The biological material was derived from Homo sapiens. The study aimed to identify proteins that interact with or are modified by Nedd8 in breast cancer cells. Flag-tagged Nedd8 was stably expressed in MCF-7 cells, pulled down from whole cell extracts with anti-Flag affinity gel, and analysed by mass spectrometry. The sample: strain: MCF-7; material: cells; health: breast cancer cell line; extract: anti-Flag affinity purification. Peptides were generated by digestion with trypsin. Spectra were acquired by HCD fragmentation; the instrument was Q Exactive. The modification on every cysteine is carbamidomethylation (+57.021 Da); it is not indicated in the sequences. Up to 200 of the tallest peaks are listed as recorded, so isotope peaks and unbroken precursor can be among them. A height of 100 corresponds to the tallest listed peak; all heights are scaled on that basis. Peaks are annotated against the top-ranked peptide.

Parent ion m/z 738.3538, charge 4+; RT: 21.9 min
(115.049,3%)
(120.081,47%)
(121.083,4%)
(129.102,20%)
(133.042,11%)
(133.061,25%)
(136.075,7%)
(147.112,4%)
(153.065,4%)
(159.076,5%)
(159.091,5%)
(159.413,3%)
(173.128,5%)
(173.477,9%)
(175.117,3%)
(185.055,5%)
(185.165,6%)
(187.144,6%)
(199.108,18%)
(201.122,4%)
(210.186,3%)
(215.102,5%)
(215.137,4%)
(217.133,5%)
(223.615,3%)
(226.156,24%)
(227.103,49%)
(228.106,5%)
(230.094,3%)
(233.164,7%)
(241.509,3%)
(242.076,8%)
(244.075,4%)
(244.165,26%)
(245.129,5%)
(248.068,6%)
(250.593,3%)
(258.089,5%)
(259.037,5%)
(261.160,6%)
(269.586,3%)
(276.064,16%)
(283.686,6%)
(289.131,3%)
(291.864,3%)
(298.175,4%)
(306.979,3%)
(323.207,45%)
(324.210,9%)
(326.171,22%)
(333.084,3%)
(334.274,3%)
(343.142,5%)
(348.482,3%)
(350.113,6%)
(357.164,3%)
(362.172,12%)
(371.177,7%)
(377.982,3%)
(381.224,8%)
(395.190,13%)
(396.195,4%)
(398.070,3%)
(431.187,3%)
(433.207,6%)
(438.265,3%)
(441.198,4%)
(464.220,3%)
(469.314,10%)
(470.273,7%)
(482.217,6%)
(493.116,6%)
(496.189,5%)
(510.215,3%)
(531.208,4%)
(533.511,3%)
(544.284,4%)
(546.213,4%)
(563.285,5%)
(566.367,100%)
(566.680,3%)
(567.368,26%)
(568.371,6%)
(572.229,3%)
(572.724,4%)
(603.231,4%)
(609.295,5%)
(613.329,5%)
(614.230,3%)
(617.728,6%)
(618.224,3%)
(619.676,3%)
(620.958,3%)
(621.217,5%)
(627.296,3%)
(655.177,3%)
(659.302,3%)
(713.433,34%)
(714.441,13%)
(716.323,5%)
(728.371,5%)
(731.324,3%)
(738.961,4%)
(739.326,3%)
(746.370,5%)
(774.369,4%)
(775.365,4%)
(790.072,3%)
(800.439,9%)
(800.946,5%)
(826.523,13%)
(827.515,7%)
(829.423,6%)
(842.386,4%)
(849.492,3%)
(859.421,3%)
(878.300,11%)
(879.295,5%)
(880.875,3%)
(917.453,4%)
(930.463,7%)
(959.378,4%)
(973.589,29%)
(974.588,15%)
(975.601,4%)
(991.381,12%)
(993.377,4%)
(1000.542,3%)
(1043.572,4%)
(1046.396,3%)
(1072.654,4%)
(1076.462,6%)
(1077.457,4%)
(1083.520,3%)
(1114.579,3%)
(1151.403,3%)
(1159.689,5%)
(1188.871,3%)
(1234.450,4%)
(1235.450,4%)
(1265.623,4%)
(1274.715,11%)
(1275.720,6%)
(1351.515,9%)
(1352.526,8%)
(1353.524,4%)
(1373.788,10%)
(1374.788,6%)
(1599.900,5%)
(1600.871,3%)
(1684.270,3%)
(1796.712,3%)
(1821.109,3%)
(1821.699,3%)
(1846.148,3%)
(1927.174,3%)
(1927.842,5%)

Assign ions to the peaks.
147.112 [y1 +K], 244.165 [y2 +P], 469.314 [y4 +PK], 566.367 [y5 +P], 283.686 [y5++], 713.433 [y6 +F], 826.523 [y7 +I], 973.589 [y8 +F], 1072.654 [y9 +V], 1159.689 [y10 +S], 1274.715 [y11 +S[Formyl]], 1373.788 [y12 +V], 1599.900 [y14 +PE], 800.439 [y14++], 276.064 [b2 +DC], 333.084 [b3 +G], 493.116 [b4 +C], 621.217 [b5 +K], 878.300 [b7 +PC], 991.381 [b8 +I], 496.189 [b8++], 1151.403 [b9 +C], 1351.515 [b11 +TV], 129.102 [y1-H2O], 226.156 [y2-H2O], 1234.450 [b10-H2O], 617.728 [b10-H2O++], 248.068 [a2], 173.128 [int. TV-CO], 199.108 [int. PE-CO], 201.122 [int. TV], 215.102 [int. VS[Formyl]], 217.133 [int. FP-CO], 227.103 [int. PE], 230.094 [int. PC-CO], 233.164 [int. FI-CO], 245.129 [int. FP], 258.089 [int. PC], 261.160 [int. FI], 289.131 [int. CK], 298.175 [int. TVP], 323.207 [int. PPK], 326.171 [int. VPE], 371.177 [int. PCI], 441.198 [int. PEVS[Formyl]], 470.273 [int. FPPK], 531.208 [int. PCIC], 546.213 [int. CKPC], 627.296 [int. PEVS[Formyl]SV], 731.324 [int. PCICTV], 120.081 [immonium F], 133.042 [immonium C(cam)], 121.083 [immonium F M+1], 228.106 [int. PE M+1], 324.210 [int. PPK M+1], 567.368 [y5 M+1], 568.371 [y5 M+2], 714.441 [y6 M+1], 800.946 [y14++ M+1], 974.588 [y8 M+1], 1235.450 [b10-H2O M+1], 1275.720 [y11 M+1], 1352.526 [b11 M+1], 1353.524 [b11 M+2], 1374.788 [y12 M+1]

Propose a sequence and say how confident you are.
DCGCKPCICTVPEVS[Formyl]SVFIFPPKPK - 85%; none of these - 15%

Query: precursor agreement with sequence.
The expected m/z is 738.3547, making the error -1.2 ppm.

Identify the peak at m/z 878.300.
The identity of the m/z 878.300 peak is b7: the first 7 residues (DCGCKPC), charge 1+.

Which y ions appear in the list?
y1, y2, y4, y5, y6, y7, y8, y9, y10, y11, y12 and y14.